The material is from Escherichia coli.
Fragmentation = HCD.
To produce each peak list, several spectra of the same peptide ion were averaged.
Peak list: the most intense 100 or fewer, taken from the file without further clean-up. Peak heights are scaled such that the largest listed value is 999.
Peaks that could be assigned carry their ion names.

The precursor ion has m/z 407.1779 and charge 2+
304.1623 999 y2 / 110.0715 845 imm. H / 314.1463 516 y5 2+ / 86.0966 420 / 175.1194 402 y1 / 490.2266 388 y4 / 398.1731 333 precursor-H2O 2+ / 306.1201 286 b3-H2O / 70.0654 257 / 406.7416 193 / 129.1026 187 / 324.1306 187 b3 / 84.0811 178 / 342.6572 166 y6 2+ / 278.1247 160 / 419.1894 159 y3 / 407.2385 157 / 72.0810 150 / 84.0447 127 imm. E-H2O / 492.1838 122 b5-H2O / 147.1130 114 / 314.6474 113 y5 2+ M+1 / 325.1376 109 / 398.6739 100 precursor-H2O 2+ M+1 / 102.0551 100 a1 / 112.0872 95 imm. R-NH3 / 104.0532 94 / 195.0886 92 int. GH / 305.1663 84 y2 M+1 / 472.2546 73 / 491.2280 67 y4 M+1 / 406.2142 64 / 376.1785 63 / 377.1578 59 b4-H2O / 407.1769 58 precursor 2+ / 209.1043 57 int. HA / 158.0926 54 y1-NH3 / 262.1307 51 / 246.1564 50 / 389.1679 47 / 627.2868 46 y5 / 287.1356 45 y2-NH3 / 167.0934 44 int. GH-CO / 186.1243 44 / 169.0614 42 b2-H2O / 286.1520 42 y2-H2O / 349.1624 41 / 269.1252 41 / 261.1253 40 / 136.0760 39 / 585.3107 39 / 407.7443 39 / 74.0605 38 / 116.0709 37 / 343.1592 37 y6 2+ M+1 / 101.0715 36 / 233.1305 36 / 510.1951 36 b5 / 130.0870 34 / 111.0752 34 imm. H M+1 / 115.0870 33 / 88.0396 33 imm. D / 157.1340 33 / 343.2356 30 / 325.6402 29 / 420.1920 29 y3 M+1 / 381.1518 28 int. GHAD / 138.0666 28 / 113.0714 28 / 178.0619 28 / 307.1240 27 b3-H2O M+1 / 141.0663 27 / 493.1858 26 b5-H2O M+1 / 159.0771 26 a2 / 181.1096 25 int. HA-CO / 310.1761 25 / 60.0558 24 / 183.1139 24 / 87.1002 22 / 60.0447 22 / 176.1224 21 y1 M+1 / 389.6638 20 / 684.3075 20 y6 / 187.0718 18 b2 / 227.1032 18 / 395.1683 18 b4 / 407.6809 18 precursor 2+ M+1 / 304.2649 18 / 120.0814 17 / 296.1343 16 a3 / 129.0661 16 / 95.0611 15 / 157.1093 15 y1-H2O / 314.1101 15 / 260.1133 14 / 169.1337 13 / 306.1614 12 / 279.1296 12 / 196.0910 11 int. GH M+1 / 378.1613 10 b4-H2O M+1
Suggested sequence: EGHADER
Assignment confidence: 99%
Explained intensity: 64%
Bond coverage: 6 of 6
Protein: Peptidoglycan-associated lipoprotein (pal, P0A912)
Taxon: Escherichia coli
Residues the ladder does not order: none